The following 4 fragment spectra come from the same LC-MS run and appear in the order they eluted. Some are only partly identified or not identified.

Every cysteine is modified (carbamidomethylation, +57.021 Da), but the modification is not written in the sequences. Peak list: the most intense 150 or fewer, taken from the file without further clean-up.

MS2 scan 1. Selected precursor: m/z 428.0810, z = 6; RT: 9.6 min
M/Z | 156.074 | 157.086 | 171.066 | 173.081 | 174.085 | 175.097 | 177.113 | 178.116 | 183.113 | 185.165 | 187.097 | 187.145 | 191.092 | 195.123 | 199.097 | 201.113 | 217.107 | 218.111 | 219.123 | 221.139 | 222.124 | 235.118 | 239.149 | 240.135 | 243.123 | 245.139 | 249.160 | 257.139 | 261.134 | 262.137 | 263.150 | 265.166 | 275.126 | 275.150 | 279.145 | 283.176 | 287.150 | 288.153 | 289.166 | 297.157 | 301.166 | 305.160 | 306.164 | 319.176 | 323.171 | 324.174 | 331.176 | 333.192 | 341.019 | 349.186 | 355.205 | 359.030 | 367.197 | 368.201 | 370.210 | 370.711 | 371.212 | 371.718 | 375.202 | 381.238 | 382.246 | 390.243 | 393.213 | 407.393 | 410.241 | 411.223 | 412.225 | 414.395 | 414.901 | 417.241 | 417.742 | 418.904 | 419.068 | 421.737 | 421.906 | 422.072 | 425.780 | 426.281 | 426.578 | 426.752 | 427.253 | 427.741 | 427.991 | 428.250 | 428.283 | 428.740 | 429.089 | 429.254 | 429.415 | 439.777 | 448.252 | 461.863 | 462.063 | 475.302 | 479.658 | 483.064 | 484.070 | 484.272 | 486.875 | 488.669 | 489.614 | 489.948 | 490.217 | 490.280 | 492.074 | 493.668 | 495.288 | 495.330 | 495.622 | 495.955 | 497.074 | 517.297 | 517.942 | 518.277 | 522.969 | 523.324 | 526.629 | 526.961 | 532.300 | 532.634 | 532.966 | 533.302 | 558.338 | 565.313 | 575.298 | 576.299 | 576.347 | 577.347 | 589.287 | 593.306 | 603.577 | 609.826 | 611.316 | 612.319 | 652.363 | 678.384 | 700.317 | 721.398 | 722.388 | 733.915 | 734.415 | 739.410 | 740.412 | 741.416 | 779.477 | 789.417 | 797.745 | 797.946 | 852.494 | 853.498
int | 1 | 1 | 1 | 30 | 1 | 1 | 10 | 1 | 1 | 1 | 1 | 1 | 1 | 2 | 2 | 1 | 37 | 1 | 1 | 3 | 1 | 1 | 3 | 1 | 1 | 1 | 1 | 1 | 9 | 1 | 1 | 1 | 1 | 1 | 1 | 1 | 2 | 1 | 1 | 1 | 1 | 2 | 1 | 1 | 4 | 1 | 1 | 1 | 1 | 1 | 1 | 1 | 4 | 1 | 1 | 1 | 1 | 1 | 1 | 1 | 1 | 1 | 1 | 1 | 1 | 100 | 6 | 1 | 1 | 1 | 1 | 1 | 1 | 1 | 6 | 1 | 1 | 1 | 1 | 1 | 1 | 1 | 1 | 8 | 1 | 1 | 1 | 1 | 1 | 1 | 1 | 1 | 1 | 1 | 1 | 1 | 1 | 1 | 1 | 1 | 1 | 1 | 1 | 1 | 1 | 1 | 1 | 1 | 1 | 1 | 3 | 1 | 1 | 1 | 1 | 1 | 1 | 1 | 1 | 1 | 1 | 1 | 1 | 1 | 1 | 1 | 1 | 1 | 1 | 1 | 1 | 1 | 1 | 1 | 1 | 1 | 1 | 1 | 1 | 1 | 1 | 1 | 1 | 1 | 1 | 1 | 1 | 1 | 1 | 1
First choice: EKGLIKQVVQHHSQVIYTRATK, probability 60%
Ion assignments: b2-H2O = 240.135, internal-HH = 275.126, b3-H2O = 297.157, y6++ = 370.210, y6++ isotope = 370.711, y6++ 2nd isotope = 371.212, b7-H2O++ = 390.243, b4-H2O = 410.241, b4-NH3 = 411.223, b4-NH3 isotope = 412.225, internal-SQVI = 428.250, b8-H2O++ = 439.777, y4 = 475.302, internal-QHHS = 490.217, b13+++ = 495.622, b13+++ isotope = 495.955, b5-H2O = 523.324, y5-H2O = 558.338, y5 = 576.347, y5 isotope = 577.347, y11++ = 652.363, y6-H2O = 721.398, y6-NH3 = 722.388, b13-H2O++ = 733.915, b13-H2O++ isotope = 734.415, y6 = 739.410, y6 isotope = 740.412, y6 2nd isotope = 741.416, b7-H2O = 779.477, b14-H2O++ = 797.946, y7 = 852.494, y7 isotope = 853.498

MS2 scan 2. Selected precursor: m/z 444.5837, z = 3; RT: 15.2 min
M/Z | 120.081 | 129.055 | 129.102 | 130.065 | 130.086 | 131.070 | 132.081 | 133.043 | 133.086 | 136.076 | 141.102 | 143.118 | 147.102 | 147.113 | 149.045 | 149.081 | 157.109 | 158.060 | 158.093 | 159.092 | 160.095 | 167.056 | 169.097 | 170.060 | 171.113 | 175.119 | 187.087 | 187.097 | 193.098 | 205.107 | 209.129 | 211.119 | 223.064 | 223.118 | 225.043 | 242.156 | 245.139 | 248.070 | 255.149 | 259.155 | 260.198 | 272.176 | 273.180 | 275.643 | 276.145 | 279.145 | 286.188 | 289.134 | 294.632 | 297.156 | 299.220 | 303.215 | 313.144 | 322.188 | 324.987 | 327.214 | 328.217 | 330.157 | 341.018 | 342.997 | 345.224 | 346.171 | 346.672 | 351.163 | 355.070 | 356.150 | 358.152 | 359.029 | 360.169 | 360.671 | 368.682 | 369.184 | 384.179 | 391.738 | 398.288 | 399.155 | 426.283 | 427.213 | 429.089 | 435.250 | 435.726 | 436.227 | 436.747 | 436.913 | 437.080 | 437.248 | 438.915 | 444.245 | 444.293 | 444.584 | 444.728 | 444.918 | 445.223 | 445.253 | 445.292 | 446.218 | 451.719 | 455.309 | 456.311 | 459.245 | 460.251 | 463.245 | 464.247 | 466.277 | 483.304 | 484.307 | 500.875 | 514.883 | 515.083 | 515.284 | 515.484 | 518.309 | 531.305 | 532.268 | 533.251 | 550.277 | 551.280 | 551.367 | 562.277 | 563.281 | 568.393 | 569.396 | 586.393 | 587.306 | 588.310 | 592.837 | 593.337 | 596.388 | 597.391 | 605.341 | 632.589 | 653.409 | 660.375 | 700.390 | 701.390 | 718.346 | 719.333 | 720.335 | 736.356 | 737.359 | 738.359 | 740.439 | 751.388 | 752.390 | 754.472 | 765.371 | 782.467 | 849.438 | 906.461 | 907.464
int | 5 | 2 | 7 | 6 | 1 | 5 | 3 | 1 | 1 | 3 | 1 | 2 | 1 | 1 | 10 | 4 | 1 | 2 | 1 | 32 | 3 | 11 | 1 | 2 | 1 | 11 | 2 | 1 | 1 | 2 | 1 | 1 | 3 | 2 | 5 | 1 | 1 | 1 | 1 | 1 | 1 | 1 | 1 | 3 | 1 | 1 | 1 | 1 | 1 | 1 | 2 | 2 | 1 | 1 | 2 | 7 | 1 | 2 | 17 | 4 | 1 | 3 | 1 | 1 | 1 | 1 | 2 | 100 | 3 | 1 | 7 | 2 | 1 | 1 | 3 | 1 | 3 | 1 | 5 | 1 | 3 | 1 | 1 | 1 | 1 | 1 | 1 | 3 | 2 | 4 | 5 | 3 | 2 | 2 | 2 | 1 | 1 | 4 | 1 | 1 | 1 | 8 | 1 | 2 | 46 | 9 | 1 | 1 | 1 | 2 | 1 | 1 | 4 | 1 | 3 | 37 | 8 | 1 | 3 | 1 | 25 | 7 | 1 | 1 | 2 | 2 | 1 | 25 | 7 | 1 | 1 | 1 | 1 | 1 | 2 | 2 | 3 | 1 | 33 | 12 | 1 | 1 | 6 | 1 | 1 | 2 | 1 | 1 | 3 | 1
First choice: RAVVGIWSCKR, probability 99%
Share of listed intensity explained: 54%
Organism: Drosophila melanogaster
Ion assignments: immonium C(cam) = 133.043, internal-AV-CO = 143.118, y1-H2O = 157.109, y1-NH3 = 158.093, immonium W = 159.092, immonium W isotope = 160.095, internal-AV = 171.113, y1 = 175.119, b2-NH3 = 211.119, b5++ = 242.156, internal-SC = 248.070, y4++ = 275.643, y4++ isotope = 276.145, y2-NH3 = 286.188, internal-CK = 289.134, a3 = 299.220, y2 = 303.215, b3 = 327.214, b3 isotope = 328.217, y5-NH3++ = 360.169, y5-NH3++ isotope = 360.671, y5++ = 368.682, y5++ isotope = 369.184, b7++ = 391.738, a4 = 398.288, b4 = 426.283, b8++ = 435.250, precursor+++ = 444.584, precursor+++ isotope = 444.918, precursor+++ 2nd isotope = 445.253, y3-NH3 = 446.218, a5 = 455.309, a5 isotope = 456.311, y3 = 463.245, y3 isotope = 464.247, b5-NH3 = 466.277, b5 = 483.304, b5 isotope = 484.307, y4-H2O = 532.268, y4-NH3 = 533.251, y4 = 550.277, y4 isotope = 551.280, a6 = 568.393, a6 isotope = 569.396, b6 = 596.388, b6 isotope = 597.391, y5-H2O = 718.346, y5-NH3 = 719.333, y5-NH3 isotope = 720.335, y5 = 736.356, y5 isotope = 737.359, y5 2nd isotope = 738.359, a7 = 754.472, b7 = 782.467, y6 = 849.438, y7 = 906.461, y7 isotope = 907.464

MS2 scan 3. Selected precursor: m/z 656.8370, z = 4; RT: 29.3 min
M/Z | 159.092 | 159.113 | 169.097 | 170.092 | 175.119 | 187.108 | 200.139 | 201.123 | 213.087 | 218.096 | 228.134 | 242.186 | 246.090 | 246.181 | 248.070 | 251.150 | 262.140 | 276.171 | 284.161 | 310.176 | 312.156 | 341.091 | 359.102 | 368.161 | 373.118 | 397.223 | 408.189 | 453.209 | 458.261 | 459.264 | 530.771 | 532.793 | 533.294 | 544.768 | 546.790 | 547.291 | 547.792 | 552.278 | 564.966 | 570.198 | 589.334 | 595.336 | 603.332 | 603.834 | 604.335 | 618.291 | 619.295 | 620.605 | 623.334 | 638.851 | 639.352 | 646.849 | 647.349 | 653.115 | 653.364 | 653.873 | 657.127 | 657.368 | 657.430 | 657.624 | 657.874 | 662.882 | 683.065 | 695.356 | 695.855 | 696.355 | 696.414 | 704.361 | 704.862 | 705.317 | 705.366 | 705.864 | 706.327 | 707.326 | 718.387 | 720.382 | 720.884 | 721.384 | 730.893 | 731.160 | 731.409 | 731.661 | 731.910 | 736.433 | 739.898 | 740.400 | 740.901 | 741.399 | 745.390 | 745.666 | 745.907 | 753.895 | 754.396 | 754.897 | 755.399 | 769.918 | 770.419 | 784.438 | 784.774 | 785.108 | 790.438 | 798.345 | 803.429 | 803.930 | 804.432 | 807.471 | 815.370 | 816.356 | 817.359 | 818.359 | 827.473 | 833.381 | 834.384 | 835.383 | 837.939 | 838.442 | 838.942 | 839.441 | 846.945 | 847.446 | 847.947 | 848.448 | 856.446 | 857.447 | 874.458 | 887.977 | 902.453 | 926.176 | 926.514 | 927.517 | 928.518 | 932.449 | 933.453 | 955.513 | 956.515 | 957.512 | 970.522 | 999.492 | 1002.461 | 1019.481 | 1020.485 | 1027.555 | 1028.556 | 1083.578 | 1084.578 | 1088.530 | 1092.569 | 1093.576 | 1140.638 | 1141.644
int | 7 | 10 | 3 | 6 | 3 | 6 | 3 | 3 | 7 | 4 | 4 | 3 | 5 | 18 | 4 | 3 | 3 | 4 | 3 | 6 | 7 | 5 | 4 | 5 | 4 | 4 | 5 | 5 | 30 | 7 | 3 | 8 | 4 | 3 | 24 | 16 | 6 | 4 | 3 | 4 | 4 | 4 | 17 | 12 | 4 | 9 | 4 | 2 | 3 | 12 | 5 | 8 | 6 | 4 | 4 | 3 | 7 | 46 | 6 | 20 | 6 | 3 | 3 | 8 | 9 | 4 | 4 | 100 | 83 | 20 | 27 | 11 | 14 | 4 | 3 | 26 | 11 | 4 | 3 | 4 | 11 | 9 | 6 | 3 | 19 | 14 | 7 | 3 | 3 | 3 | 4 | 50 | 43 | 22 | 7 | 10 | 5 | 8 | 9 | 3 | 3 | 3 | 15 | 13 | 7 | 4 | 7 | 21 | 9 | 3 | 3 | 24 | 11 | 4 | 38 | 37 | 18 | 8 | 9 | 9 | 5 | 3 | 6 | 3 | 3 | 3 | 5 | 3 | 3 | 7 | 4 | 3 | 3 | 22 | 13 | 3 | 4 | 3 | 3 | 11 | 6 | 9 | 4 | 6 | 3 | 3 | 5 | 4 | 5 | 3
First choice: VVRNNLCVHLSDVVSVQSCPDVK, probability 99%
Share of listed intensity explained: 67%
Ion assignments: internal-VS-CO = 159.113, internal-VS-H2O = 169.097, internal-VS = 187.108, internal-NL-CO = 200.139, internal-LS = 201.123, internal-PD = 213.087, internal-NL = 228.134, y2 = 246.181, internal-SC = 248.070, internal-HL = 251.150, internal-PDV = 312.156, internal-CPD = 373.118, y7-H2O++ = 408.189, internal-HLSD = 453.209, y4 = 458.261, y4 isotope = 459.264, b9++ = 546.790, b9++ isotope = 547.291, b9++ 2nd isotope = 547.792, b15+++ = 564.966, b10++ = 603.332, b10++ isotope = 603.834, b10++ 2nd isotope = 604.335, y5 = 618.291, y5 isotope = 619.295, b11++ = 646.849, b11++ isotope = 647.349, b12-H2O++ = 695.356, b12-H2O++ isotope = 695.855, b12-H2O++ 2nd isotope = 696.355, b6 = 696.414, b12++ = 704.361, b12++ isotope = 704.862, y6 = 705.317, b12++ 2nd isotope = 705.366, b12++ 3rd isotope = 705.864, b13++ = 753.895, b13++ isotope = 754.396, b13++ 2nd isotope = 754.897, b13++ 3rd isotope = 755.399, b14++ = 803.429, b14++ isotope = 803.930, b14++ 2nd isotope = 804.432, y7-H2O = 815.370, y7-NH3 = 816.356, y7-NH3 isotope = 817.359, y7-NH3 2nd isotope = 818.359, y7 = 833.381, y7 isotope = 834.384, y7 2nd isotope = 835.383, b15-H2O++ = 837.939, b15-H2O++ isotope = 838.442, b15-H2O++ 2nd isotope = 838.942, b15-H2O++ 3rd isotope = 839.441, b15++ = 846.945, b15++ isotope = 847.446, b15++ 2nd isotope = 847.947, b15++ 3rd isotope = 848.448, b7 = 856.446, b7 isotope = 857.447, a8 = 927.517, a8 isotope = 928.518, y8 = 932.449, y8 isotope = 933.453, b8 = 955.513, b8 isotope = 956.515, b8 2nd isotope = 957.512, y9-NH3 = 1002.461, y9 = 1019.481, y9 isotope = 1020.485, b9 = 1092.569, b9 isotope = 1093.576

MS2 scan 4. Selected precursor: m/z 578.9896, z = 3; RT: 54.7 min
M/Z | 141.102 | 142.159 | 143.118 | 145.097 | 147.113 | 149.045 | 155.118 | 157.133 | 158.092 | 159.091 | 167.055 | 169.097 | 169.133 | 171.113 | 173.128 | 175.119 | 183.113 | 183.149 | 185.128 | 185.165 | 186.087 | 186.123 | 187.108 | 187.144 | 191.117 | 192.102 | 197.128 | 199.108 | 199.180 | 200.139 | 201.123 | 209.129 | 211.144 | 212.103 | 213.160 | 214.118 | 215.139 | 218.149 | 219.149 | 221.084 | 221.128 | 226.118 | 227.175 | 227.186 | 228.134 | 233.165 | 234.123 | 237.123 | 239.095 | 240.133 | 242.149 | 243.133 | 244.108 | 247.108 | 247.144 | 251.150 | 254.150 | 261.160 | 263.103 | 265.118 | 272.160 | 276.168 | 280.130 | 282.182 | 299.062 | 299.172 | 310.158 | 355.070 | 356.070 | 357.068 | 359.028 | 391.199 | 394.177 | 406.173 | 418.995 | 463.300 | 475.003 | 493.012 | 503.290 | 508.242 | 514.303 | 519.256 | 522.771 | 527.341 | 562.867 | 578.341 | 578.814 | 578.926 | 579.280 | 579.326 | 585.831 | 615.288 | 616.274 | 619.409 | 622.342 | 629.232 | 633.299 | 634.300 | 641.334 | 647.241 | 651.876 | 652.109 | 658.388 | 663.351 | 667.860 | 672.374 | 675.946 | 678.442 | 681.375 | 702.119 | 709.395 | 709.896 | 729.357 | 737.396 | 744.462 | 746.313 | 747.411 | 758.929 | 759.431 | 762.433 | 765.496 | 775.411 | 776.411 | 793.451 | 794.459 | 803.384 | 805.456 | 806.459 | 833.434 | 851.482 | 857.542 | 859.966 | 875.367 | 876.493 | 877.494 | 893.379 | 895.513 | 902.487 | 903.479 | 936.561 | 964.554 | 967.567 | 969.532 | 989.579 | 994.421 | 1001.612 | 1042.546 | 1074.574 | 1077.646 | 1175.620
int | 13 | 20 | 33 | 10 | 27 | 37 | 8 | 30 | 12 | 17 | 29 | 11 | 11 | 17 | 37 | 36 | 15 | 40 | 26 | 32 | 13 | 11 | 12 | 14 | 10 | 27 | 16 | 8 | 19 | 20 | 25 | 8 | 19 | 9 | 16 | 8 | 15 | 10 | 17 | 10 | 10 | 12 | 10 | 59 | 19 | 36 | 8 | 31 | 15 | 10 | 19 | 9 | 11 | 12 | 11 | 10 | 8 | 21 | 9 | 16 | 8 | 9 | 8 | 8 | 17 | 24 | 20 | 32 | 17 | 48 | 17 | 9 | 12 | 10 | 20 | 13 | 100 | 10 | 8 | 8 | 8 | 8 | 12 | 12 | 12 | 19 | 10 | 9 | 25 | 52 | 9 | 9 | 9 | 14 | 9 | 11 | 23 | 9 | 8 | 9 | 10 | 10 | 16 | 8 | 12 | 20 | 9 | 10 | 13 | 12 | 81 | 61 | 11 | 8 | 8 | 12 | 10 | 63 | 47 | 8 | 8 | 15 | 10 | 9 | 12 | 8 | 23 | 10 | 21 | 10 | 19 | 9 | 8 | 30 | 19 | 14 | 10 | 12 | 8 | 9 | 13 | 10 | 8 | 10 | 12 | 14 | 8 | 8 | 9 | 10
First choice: QVYQNLLAFNLNVAK, probability 90%
Share of listed intensity explained: 11%
Organism: Drosophila melanogaster
Ion assignments: y1 = 147.113, a2 = 200.139, y2-NH3 = 201.123, y2 = 218.149, b2 = 228.134, b3 = 391.199, b4 = 519.256, b5-H2O = 615.288, b5-NH3 = 616.274, b5 = 633.299, b5 isotope = 634.300, y6 = 658.388, b6-NH3 = 729.357, y7 = 805.456, y7 isotope = 806.459, y8 = 876.493, y8 isotope = 877.494, y9 = 989.579

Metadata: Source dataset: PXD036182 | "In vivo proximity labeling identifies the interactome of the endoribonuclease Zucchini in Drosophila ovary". Sample organism: Drosophila melanogaster. Sample details: material: ovary; genotype: transgenic Zucchini-TurboID; treatment: bait: Zucchini-TurboID; extract: streptavidin-enriched biotinylated peptides. Proteolytic enzyme: trypsin. Which instrument and fragmentation? Orbitrap Eclipse and HCD.